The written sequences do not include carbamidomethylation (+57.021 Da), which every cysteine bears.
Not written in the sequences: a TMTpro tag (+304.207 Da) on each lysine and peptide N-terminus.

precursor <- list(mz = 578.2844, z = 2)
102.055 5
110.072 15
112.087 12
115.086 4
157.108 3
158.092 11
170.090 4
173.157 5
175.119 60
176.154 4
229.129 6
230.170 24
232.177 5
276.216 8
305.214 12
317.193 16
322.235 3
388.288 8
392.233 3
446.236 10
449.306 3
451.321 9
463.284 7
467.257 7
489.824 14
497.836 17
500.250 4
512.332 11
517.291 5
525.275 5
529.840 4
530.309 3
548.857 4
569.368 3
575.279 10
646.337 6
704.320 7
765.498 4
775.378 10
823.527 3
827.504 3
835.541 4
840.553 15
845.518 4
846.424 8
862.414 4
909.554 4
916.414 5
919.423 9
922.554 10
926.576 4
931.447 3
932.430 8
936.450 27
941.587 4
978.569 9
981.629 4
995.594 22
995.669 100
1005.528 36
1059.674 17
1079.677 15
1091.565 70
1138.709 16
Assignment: M[Oxidation]EEEAAR (confidence 0.99)
Calculated monoisotopic mass: 1154.5562 Da
Backbone bonds with an ion: 5 of 6
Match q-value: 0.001
Species: Homo sapiens
Order taken from the database: none
Assigned peaks:
y1: 175.119
y3: 317.193
y4: 446.236
y5: 575.279
y6: 704.320
y1-H2O: 157.108
y1-NH3: 158.092
y2-NH3: 229.129
b2-CH4SO: 517.291
b3-CH4SO: 646.337
b4-CH4SO: 775.378
immonium E: 102.055
immonium R-NH3: 112.087
whole tag: 305.214

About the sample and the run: The biological source of the sample is Homo sapiens. Experimental condition: strain: HepaRG. The proteins had been digested by trypsin.